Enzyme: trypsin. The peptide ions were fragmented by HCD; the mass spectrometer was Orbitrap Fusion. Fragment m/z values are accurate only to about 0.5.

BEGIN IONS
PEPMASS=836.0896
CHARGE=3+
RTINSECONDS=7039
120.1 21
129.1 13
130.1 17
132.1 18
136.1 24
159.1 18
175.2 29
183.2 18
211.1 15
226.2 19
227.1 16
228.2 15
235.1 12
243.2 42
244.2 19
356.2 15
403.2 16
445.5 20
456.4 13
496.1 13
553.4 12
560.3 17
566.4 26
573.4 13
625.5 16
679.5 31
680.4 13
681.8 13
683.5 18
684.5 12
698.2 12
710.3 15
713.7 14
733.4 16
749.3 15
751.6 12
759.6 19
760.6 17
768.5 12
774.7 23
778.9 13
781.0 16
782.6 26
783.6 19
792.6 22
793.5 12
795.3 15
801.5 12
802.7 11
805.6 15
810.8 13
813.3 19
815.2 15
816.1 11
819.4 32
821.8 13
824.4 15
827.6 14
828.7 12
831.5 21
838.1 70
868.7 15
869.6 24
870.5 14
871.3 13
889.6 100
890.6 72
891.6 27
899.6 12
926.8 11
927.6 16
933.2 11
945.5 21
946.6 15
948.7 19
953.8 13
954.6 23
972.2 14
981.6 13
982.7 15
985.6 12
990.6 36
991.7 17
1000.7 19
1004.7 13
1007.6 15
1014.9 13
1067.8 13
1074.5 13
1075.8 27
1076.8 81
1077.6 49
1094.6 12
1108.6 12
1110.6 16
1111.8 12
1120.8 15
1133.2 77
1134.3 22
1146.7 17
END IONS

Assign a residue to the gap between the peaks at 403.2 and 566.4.
Subtraction gives 163.2, which matches the residue mass of tyrosine (Y) (163.1).

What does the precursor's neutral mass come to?
It is 2505.247 Da, since (m/z − 1.00728) × 3 gives that value.

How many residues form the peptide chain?
Residue count: 21.

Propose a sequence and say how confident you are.
LFDAHVVYEAQNETPLLYIDR
Est. probability: 99%

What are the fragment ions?
imm F 120.1
imm Y 136.1
y1 175.2
b2-H2O 243.2
y3 403.2
y4 566.4
b10^2 573.4
y5 679.5
y5 iso1 680.4
b6 683.5
y6 792.6
y6 iso1 793.5
y7 889.6
y7 iso1 890.6
b8 945.5
b8 iso1 946.6
y8 990.6
y8 iso1 991.7
b9 1074.5

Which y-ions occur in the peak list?
y1, y3, y4, y5, y6, y7 and y8.

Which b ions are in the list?
b6, b8, b9 and b10.